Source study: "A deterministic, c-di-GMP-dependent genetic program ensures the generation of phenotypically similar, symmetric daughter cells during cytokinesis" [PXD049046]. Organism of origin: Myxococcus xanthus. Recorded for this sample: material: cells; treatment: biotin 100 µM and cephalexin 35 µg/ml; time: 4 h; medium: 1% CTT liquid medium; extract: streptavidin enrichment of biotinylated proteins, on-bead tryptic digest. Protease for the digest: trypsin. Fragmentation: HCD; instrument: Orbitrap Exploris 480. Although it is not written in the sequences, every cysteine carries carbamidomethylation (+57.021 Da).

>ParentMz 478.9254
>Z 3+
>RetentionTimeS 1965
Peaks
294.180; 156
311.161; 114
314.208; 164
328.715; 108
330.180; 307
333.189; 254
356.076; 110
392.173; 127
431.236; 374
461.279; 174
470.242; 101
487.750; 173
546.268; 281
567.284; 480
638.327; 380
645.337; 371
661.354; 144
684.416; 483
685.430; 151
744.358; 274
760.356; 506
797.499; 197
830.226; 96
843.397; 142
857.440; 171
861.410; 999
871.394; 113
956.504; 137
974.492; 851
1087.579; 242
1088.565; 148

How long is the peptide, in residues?
The peptide has 12 residues.

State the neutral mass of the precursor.
Mass (neutral) 1433.754 Da, computed as (m/z − 1.00728) × 3.

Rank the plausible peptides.
FSLILTDVDHFK [0.99]

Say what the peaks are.
294.18 is y2 +FK, 431.24 is y3 +H, 546.27 is y4 +D, 645.34 is y5 +V, 760.36 is y6 +D, 861.41 is y7 +T, 974.49 is y8 +L, 487.75 is y8(2+), 1087.58 is y9 +I, 461.28 is b4, 843.40 is y7-H2O, 330.18 is b3-H2O, 314.21 is int(SLI)
Probably co-isolated: LLRPGFLASFASR (3+), giving 333.19 is y3, 567.28 is y5, 638.33 is y6, 684.42 is b6, 797.50 is b7